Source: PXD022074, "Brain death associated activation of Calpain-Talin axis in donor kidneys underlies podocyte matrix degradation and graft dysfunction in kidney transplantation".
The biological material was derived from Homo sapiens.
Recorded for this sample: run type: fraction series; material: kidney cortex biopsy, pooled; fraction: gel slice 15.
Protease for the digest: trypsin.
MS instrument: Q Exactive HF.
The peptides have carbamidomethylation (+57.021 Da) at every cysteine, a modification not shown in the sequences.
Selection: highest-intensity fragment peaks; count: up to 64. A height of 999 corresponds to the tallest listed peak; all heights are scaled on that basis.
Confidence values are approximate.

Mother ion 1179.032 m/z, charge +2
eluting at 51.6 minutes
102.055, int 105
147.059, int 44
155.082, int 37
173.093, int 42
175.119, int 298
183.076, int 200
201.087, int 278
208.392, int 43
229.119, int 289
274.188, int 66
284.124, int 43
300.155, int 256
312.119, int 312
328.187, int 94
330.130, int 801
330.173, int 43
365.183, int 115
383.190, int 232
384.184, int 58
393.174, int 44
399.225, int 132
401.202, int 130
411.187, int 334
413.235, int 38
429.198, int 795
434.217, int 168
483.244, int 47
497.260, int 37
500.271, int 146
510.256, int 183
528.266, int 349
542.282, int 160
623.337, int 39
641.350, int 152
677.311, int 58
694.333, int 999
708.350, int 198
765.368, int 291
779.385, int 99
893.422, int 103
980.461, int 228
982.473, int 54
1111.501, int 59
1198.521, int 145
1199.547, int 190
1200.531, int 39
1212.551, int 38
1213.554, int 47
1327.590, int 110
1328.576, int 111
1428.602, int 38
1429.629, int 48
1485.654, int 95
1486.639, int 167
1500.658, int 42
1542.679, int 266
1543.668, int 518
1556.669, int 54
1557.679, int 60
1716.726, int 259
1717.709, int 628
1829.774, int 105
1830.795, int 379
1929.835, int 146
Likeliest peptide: no peptide assigned
Measured neutral mass: 2356.049 Da